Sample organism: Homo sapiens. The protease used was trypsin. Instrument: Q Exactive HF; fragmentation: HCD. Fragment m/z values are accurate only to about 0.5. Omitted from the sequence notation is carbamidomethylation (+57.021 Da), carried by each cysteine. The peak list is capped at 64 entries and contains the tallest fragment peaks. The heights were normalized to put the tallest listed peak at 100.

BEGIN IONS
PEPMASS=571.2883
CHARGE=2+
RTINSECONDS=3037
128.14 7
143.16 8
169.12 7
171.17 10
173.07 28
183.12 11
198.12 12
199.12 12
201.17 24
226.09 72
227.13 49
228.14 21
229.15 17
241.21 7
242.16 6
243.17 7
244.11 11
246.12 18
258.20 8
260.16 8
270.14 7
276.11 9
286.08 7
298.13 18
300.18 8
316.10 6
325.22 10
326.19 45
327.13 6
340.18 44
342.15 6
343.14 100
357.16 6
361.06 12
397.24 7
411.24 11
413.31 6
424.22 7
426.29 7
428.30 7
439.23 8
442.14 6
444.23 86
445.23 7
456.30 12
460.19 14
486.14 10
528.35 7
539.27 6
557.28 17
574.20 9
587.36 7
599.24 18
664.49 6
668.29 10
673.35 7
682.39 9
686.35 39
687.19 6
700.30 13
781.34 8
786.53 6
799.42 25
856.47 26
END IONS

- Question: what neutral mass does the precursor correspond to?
  In daltons, 1140.562, from (m/z − 1.00728) × 2.

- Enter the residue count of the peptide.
  Its length is 11 residues.

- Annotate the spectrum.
  a2: 173.07
b2-H2O: 183.12
b2: 201.17
y2: 246.12
a3: 260.16
b3-H2O: 270.14
y3-H2O: 325.22
y3-NH3: 326.19
y3: 343.14
y4-NH3: 439.23
b5-H2O: 442.14
y4: 456.30
b5: 460.19
b6-H2O: 539.27
b6: 557.28
b7-H2O: 668.29
y6: 682.39
b7: 686.35
b7 isotope: 687.19
b8-H2O: 781.34
b8: 799.42

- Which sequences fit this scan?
  VTSGDPELPQV
Assignment confidence: high

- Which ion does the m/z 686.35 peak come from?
  m/z 686.35 is labelled b7, which refers to the first 7 residues (VTSGDPE), charge 1+.

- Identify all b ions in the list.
  b2, b5, b6, b7 and b8.

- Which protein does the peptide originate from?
  Proepiregulin (EREG, O14944), residues 159 to 169.